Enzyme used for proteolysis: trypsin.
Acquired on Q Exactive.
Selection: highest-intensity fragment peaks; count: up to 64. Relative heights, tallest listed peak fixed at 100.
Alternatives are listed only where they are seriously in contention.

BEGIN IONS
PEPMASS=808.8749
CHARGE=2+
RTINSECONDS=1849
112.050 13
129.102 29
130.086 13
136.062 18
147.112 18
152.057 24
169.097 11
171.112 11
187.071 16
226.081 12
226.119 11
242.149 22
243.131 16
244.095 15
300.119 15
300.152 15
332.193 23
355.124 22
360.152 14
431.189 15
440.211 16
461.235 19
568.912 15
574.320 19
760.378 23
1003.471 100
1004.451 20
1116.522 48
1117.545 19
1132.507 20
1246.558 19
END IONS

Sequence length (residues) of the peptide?
It has 16 residues.

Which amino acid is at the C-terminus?
Residue: lysine (K).

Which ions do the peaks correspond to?
129.102 = y(1)-H2O; 130.086 = y(1)-NH3; 147.112 = y(1); 171.112 = int GI; 187.071 = int EG; 226.081 = int EN-H2O; 242.149 = b(3); 244.095 = int EN; 332.193 = y(3); 461.235 = y(4); 574.320 = y(5); 760.378 = y(7); 1003.471 = y(10); 1132.507 = y(11); 1246.558 = y(12)

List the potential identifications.
AGIENEGGEGELENAK [99%]

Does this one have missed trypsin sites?
Zero missed sites.

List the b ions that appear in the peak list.
b3.